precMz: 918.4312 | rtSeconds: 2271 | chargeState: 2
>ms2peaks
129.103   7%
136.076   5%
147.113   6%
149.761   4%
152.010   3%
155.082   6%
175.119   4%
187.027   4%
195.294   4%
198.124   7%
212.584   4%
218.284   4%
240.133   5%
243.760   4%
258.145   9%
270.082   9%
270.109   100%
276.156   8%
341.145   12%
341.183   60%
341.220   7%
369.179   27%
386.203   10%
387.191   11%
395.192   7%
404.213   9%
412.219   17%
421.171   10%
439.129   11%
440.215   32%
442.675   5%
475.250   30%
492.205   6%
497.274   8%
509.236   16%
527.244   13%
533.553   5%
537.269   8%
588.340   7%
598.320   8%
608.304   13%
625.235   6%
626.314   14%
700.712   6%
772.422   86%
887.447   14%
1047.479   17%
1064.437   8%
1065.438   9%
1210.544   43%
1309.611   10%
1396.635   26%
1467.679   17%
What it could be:
#1 PGDVASVYC(+57.02)DPSLAQEK, probability 0.99
Mods: carbamidomethylation on C9; Chemical formula: C78H122N20O29S; Mass error: +3.9 ppm; Cleavages seen: 14 of 16; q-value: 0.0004; Residues the ladder does not order: P1-G2, P11-S12
Ions assigned: 129.103 y(1)-H2O, 136.076 immonium Y, 147.113 y(1), 155.082 b(2), 258.145 y(2)-H2O, 270.109 b(3), 276.156 y(2), 341.183 a(4), 369.179 b(4), 386.203 y(3)-H2O, 387.191 y(3)-NH3, 404.213 y(3), 412.219 a(5), 439.129 internal-YC(+57.02)D, 440.215 b(5), 475.250 y(4), 497.274 internal-PSLAQ, 509.236 b(6)-H2O, 527.244 b(6), 588.340 y(5), 598.320 a(7), 608.304 b(7)-H2O, 626.314 b(7), 772.422 y(7), 887.447 y(8), 1047.479 y(9), 1064.437 b(10), 1065.438 b(10) isotope, 1210.544 y(10), 1309.611 y(11), 1396.635 y(12), 1467.679 y(13)

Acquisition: Peptides were produced with trypsin as the protease. Fragmentation method: HCD.